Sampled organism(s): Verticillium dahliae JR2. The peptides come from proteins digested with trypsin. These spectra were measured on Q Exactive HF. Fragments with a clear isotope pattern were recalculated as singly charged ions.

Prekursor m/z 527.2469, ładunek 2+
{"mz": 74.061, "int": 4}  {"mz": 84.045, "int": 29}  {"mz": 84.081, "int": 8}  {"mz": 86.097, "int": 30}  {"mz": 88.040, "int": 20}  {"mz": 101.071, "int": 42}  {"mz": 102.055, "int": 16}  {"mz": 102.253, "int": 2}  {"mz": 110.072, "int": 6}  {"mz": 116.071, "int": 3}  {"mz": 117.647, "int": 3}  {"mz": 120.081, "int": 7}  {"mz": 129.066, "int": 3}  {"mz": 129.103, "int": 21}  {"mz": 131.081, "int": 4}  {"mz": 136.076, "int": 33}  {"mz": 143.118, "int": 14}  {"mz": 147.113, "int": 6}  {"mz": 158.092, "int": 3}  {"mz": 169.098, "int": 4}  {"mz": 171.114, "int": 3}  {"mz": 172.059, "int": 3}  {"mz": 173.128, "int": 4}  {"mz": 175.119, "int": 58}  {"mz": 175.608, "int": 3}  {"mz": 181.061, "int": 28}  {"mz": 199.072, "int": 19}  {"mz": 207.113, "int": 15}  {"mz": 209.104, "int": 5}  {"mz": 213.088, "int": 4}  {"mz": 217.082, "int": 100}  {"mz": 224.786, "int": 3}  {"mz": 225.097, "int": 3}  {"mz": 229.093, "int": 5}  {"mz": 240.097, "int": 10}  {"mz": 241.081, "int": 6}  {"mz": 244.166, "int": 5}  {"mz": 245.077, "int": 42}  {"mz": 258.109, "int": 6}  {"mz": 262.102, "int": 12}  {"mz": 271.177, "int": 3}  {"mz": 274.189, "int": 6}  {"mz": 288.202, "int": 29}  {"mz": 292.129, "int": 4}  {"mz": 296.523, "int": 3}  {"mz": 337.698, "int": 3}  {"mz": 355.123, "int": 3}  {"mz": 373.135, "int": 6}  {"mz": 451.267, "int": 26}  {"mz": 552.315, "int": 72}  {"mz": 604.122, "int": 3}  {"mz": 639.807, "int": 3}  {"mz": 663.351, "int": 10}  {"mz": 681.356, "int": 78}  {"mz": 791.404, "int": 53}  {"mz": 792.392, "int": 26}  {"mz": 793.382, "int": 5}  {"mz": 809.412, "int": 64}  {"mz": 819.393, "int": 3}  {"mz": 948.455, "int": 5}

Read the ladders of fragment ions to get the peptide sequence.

Neutral mass 1052.479 Da (precursor m/z 527.2469, 2+).

The y-ion series, read from the C-terminus, with a start of 19.018 (water plus a proton):
y1 175.119: +156.101 = R
y2 288.202: +113.083 = L/I
y3 451.267: +163.065 = Y
y4 552.315: +101.048 = T
y5 681.356: +129.041 = E
y6 809.412: +128.056 = Q
Subtract the last y ion from the whole peptide (MH+): 244.07 = a gap that fits D + E, or M(+15.99) + P (order open)

Start at 1.007 (a proton) and follow the b series from the N-terminus:
b2 245.077: +244.070 = a gap that fits D + E, or M(+15.99) + P (order open)
b3 373.135: +128.058 = Q

Putting the steps together: <gap 244.070>QETYLR. This is not a full sequence. L = Leu or Ile.

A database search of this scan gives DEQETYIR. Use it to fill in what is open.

DE weighs 244.070, for the gap of 244.070.
Its calculated mass is 1052.477 Da, and the precursor gives 1052.479.

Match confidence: high, 99%
Assignments: 74.061 imm(T) | 84.045 imm(E-H2O) | 86.097 imm(L/I) | 88.040 a1 | 101.071 imm(Q) | 102.055 imm(E) | 136.076 imm(Y) | 158.092 y1-NH3 | 175.119 y1 | 217.082 a2 | 240.097 internal EQ-H2O | 245.077 b2 | 258.109 internal EQ | 271.177 y2-NH3 | 288.202 y2 | 355.123 b3-H2O | 373.135 b3 | 451.267 y3 | 552.315 y4 | 663.351 y5-H2O | 681.356 y5 | 791.404 y6-H2O | 792.392 y6-NH3 | 809.412 y6